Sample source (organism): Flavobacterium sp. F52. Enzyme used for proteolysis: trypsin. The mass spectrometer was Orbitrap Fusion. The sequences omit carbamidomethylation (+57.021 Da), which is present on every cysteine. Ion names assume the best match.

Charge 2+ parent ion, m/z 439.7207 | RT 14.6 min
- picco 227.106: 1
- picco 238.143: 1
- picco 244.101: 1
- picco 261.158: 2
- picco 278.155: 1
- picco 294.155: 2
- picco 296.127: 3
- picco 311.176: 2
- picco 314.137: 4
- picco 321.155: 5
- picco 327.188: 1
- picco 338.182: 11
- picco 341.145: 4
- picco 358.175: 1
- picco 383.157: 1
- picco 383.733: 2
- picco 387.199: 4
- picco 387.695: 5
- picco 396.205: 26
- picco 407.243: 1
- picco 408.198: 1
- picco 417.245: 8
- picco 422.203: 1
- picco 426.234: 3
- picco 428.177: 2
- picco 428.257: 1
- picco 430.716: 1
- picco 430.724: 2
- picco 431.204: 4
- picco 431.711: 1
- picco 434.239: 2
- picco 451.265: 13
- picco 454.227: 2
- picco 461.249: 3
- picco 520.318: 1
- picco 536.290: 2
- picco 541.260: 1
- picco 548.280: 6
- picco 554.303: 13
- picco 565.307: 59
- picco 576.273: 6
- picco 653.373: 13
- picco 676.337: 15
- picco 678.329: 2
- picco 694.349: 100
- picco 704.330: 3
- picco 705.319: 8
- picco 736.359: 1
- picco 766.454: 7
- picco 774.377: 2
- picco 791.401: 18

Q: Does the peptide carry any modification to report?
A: Negative.

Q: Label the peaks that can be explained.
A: {"y5": 694.349, "y4": 565.307, "y6^2+": 396.205, "y6": 791.401, "y5-H2O": 676.337, "y3": 451.265, "y2": 338.182, "y4-NH3": 548.280, "y6-NH3^2+": 387.695, "y2-NH3": 321.155, "b3": 314.137, "int(PEN)": 341.145, "y6-H2O^2+": 387.199, "precursor-NH3^2+": 431.204, "b6": 704.330, "int(PENI)": 454.227, "y3-NH3": 434.239, "b4": 428.177, "y6-NH3": 774.377, "b5": 541.260, "precursor-H2O^2+": 430.716}

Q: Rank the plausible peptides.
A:
1. SPENIYR, secure
Apparently also in the isolation window: ILVHGVGGK (2+, m/z 440.27): y5 417.245, y6 554.303, y7 653.373, y8 766.454